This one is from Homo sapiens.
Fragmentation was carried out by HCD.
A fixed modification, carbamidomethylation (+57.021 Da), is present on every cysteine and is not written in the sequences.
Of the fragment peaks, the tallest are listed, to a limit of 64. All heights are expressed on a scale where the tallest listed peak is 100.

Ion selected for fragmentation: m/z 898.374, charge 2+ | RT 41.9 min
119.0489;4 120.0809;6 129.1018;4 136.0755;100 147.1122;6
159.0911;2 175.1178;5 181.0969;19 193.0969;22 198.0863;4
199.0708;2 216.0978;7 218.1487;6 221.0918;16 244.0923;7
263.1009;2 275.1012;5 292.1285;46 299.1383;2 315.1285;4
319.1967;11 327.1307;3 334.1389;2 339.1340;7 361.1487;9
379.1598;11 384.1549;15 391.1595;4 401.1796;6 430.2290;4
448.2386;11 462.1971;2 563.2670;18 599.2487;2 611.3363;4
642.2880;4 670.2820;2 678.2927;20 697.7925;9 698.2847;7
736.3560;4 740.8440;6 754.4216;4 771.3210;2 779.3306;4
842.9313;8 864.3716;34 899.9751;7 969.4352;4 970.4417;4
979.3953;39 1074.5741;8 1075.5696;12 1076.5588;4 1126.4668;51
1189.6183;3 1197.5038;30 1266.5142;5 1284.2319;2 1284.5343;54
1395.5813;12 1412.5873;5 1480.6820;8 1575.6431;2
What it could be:
* GYYQSAFDWDDETAK: very strong, 99%
Matched intensity: 79%; Cleavages seen: 13 of 14; Measured neutral mass: 1794.733 Da; Residues the ladder does not order: G1-Y2
Labelled peaks: 147.1122 y1 | 218.1487 y2 | 319.1967 y3 | 448.2386 y4 | 563.2670 y5 | 678.2927 y6 | 864.3716 y7 | 979.3953 y8 | 1126.4668 y9 | 1197.5038 y10 | 1284.5343 y11 | 1412.5873 y12 | 1575.6431 y13 | 221.0918 b2 | 384.1549 b3 | 599.2487 b5 | 670.2820 b6 | 129.1018 y1-H2O | 430.2290 y4-H2O | 1266.5142 y11-H2O | 697.7925 y12-H2O²⁺ | 698.2847 y12-NH3²⁺ | 779.3306 y13-H2O²⁺ | 193.0969 a2 | 642.2880 a6 | 198.0863 QS-H2O internal | 216.0978 QS internal | 263.1009 FD internal | 292.1285 YQ internal | 299.1383 YY-CO internal | 327.1307 YY internal | 334.1389 AFD internal | 361.1487 YQS-H2O internal | 379.1598 YQS internal | 120.0809 imm(F) | 136.0755 imm(Y) | 159.0911 imm(W)